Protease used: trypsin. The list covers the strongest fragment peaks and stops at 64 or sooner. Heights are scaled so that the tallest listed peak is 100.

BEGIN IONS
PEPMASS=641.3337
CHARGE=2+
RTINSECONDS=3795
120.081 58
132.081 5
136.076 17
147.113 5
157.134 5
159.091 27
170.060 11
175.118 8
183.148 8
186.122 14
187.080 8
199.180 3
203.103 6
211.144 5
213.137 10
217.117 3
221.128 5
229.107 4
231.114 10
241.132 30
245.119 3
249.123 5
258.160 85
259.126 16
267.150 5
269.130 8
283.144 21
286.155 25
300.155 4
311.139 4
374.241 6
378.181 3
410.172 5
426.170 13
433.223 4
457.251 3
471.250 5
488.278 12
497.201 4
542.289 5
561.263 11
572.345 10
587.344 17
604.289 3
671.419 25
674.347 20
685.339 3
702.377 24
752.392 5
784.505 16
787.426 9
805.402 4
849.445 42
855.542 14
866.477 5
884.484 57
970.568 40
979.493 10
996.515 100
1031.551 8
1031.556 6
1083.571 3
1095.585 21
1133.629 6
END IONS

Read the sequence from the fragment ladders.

The precursor appears at m/z 641.3337 with charge 2+; its neutral mass is 1280.653 Da.

y series, C-terminal end first, starting from the mass of water plus a proton (19.018):
y1 147.113: +128.095 = K
y3 374.241: +227.128 = a gap that fits A + R, or L/I + N, or Q + V (order open)
y4 488.278: +114.037 = N
y5 587.344: +99.066 = V
y6 702.377: +115.033 = D
y7 849.445: +147.068 = F
y8 996.515: +147.070 = F
y9 1095.585: +99.070 = V
Beyond the last y ion, up to the whole peptide (MH+): 186.08 = W

b-ion ladder, read starting at the N-terminus, from a single proton (1.007):
b2 286.155: +285.148 = a gap that fits E + R, or V + W (order open)
b3 433.223: +147.068 = F

These singly charged ions give only part of the sequence: WVFFDVN(227.128 Da)K.

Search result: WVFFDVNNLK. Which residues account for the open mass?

227.128: NL, 227.127 by calculation
The peptide's calculated mass is 1280.655 Da.

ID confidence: high, 99%
Matched peaks:
| m/z | ion |
|---|---|
| 996.515 | y_8 |
| 258.160 | a_2 |
| 120.081 | Imm-F |
| 849.445 | y_7 |
| 159.091 | Imm-W |
| 286.155 | b_2 |
| 702.377 | y_6 |
| 1095.585 | y_9 |
| 587.344 | y_5 |
| 488.278 | y_4 |
| 979.493 | y_8-NH3 |
| 374.241 | y_3 |
| 410.172 | internal FFD |
| 147.113 | y_1 |
| 471.250 | y_4-NH3 |
| 433.223 | b_3 |